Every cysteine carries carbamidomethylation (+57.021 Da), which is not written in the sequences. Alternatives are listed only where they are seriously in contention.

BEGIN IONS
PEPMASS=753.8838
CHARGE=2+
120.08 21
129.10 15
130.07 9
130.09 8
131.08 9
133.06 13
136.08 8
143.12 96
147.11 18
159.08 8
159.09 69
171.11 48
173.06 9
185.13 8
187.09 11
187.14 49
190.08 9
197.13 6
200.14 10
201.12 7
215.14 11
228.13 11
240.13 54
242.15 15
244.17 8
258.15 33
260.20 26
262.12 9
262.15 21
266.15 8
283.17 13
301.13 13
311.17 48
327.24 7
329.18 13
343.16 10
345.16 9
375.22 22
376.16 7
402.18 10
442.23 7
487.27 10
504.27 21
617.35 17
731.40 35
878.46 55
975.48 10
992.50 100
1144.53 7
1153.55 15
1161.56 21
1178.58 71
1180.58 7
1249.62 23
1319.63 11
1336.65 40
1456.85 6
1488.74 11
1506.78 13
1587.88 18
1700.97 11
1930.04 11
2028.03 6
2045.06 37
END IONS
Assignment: GISAWNFNLEDLK
Confidence: very strong, 99%
Modified residues: none
Elemental formula: C69H103N17O21
Calculated monoisotopic mass: 1505.7514 Da
Precursor error: +1.1 ppm
Explained intensity: 71%
Observed mass: 1505.753 Da
Residues whose order the peaks leave open: G1-I2
Peaks accounted for:
147.11	y1 +K
260.20	y2 +L
375.22	y3 +D
504.27	y4 +E
617.35	y5 +L
731.40	y6 +N
878.46	y7 +F
992.50	y8 +N
1178.58	y9 +W
1249.62	y10 +A
1336.65	y11 +S
171.11	b2 +GI
258.15	b3 +S
329.18	b4 +A
129.10	y1-H2O
130.09	y1-NH3
975.48	y8-NH3
1161.56	y9-NH3
1319.63	y11-NH3
240.13	b3-H2O
311.17	b4-H2O
143.12	a2
131.08	SA-CO internal
159.08	SA internal
200.14	NL-CO internal
201.12	IS internal
228.13	NL internal
262.12	NF internal
301.13	WN internal
345.16	SAW internal
376.16	NFN internal
120.08	F immonium
159.09	W immonium

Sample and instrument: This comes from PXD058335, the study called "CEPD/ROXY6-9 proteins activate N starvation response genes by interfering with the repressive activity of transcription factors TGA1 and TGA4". This one is from Arabidopsis thaliana. Sample details: strain: Col-0; material: root; treatment: biotin 150 µM, 1 h; extract: streptavidin pull-down of biotinylated proteins. Digestion: trypsin. The spectra were recorded on Q Exactive HF. Processing: isotope clusters collapsed and converted to charge 1; other peaks left as measured.